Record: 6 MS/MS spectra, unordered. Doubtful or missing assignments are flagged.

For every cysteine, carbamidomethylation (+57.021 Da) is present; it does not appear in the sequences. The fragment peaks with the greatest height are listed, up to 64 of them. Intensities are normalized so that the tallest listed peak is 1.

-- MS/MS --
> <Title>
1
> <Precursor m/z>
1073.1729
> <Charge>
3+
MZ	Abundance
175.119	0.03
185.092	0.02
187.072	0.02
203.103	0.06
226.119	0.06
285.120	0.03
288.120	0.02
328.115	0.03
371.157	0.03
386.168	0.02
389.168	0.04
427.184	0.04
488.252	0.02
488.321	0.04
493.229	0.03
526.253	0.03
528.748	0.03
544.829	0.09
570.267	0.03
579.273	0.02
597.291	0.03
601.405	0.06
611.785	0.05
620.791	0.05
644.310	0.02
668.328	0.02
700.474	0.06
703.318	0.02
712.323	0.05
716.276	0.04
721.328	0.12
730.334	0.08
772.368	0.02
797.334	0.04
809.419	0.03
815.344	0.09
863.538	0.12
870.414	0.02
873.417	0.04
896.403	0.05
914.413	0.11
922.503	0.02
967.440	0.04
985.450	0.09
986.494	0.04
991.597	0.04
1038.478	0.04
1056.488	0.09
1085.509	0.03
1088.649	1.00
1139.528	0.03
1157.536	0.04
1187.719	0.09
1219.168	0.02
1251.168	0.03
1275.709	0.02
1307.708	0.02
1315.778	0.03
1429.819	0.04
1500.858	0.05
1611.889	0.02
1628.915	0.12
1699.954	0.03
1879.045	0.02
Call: NS(ph)ILT(ph)QS(ph)AMAM(ox)IAQANQVPQYVLSLLR at M+1 - 50%; alternatively NS(ph)ILT(ph)QS(ph)AM(ox)AMIAQANQVPQYVLSLLR at M+1 - 45%
The fragments leave the site open.
Peaks accounted for for the leading candidate: y1 (175.12); internal-PQ (226.12); internal-VPQY (488.25); y4 (488.32); y9²⁺ (544.83); y5 (601.41); y6 (700.47); y7 (863.54); y8 (991.60); y9 (1088.65); y10 (1187.72); y11 (1315.78); y12 (1429.82); y13 (1500.86); y14-NH3 (1611.89); y14 (1628.92); y15 (1699.95)

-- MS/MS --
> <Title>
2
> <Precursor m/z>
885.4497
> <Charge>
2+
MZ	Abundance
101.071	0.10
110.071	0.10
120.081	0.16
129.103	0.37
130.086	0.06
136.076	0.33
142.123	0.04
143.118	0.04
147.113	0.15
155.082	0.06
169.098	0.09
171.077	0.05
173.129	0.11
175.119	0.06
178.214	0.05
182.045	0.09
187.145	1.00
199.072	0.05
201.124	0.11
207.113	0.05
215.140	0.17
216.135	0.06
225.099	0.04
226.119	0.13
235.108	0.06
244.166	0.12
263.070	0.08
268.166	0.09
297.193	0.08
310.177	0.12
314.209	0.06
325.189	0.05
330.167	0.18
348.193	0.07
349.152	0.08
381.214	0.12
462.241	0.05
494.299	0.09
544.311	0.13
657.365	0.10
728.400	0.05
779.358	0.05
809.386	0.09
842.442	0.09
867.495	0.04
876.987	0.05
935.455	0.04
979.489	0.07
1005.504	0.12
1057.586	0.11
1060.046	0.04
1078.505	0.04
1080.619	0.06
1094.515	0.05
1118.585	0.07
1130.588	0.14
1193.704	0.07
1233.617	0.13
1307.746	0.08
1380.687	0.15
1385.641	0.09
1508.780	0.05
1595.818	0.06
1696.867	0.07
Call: no peptide assigned

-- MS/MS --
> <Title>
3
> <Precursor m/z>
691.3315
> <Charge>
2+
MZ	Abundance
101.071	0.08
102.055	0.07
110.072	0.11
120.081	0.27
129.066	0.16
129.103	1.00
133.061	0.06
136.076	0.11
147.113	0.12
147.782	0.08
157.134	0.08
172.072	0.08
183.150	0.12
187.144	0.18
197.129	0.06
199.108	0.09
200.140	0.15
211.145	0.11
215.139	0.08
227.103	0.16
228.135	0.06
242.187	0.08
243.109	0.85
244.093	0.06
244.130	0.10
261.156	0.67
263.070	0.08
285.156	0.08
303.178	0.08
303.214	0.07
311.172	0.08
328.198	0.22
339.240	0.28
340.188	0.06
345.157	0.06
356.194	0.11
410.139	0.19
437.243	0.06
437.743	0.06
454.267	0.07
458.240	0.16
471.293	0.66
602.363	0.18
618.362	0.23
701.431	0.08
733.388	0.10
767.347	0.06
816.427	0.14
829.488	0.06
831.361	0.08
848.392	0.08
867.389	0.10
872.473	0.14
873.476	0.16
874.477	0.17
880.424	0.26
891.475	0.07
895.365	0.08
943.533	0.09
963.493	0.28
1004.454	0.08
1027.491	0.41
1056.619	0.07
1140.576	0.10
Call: no confident match

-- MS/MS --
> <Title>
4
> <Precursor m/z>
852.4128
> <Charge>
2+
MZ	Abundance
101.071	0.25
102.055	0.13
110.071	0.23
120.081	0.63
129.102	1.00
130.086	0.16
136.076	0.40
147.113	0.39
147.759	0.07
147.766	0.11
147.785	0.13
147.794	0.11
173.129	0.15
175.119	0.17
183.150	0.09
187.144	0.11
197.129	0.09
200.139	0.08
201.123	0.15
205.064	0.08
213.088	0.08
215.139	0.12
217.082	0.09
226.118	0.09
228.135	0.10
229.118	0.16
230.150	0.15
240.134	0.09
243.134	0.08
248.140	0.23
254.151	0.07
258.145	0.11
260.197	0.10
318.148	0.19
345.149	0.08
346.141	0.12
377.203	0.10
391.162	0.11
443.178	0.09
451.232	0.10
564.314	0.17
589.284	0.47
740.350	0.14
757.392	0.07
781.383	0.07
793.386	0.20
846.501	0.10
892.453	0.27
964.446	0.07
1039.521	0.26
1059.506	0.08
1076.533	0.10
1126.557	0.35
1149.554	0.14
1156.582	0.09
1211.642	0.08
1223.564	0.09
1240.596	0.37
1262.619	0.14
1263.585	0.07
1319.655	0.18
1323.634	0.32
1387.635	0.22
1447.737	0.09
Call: unassigned

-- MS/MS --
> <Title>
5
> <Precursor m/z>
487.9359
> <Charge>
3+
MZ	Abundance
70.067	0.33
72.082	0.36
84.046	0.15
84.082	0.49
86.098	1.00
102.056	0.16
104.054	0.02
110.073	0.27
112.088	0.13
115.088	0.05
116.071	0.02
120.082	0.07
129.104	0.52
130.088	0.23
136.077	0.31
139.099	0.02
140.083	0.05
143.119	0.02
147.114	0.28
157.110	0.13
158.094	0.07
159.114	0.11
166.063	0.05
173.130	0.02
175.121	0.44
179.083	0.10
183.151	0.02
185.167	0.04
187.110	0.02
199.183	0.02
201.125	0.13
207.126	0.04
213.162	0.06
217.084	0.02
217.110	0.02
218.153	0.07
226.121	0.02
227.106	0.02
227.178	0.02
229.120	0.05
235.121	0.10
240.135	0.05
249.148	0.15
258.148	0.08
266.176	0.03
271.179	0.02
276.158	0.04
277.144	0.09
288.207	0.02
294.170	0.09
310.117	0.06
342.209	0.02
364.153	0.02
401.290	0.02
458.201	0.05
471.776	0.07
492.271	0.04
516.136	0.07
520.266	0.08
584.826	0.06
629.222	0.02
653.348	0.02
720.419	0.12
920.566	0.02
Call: none found

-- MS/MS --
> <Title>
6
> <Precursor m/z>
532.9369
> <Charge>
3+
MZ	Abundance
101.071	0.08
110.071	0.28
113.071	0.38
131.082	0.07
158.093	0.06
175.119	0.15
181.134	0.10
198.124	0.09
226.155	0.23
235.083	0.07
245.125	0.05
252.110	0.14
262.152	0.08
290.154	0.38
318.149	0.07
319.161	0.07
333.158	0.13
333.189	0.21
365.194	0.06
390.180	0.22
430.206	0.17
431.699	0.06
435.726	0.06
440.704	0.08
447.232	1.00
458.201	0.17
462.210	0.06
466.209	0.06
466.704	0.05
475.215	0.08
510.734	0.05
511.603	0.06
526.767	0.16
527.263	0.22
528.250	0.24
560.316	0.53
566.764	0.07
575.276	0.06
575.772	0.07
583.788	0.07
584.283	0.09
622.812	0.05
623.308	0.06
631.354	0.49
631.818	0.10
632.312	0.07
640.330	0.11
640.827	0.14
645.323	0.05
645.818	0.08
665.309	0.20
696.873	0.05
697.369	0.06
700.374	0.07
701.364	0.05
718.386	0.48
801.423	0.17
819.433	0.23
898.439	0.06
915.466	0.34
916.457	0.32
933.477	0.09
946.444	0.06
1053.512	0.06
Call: unassigned

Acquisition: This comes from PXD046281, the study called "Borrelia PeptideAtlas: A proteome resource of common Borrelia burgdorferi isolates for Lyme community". The biological material was derived from Borreliella burgdorferi.